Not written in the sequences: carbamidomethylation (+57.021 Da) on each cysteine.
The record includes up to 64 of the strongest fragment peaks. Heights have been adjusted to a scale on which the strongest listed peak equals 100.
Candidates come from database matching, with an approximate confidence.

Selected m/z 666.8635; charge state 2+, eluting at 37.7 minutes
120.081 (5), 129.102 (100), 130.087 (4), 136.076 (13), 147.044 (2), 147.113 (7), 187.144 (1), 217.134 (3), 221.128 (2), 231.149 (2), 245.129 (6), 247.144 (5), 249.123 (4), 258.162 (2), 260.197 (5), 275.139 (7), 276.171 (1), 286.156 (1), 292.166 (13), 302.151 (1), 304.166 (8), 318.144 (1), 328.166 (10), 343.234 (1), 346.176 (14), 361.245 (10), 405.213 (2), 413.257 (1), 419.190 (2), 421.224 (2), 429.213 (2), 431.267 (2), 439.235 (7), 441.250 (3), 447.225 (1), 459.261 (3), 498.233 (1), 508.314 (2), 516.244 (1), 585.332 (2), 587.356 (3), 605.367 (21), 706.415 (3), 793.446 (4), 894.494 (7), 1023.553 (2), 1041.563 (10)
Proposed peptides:
1) YKFTSTPFTLK (99%)
Elemental formula: C65H97N13O17; Intensity explained: 87%
Matched peaks: y1 at 147.113; y2 at 260.197; y3 at 361.245; y4 at 508.314; y5 at 605.367; y6 at 706.415; y7 at 793.446; y8 at 894.494; y9 at 1041.563; y10^2+ at 585.332; b2 at 292.166; b3 at 439.235; y1-18 at 129.102; y1-17 at 130.087; y3-18 at 343.234; y5-18 at 587.356; y9-18 at 1023.553; b2-17 at 275.139; b3-18 at 421.224; internal-PF-28 at 217.134; internal-FT-28 at 221.128; internal-PF at 245.129; internal-FT at 249.123; internal-KF at 276.171; internal-TPF-18 at 328.166; internal-TPF at 346.176; internal-TPFT at 447.225; internal-PFTL at 459.261; imm. F at 120.081; imm. Y at 136.076

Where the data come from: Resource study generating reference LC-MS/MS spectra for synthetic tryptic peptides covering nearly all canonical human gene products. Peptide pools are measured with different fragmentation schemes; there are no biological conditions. Recorded for this sample: run type: standard. MS/MS fragmentation: HCD. The peptides are synthetic standards.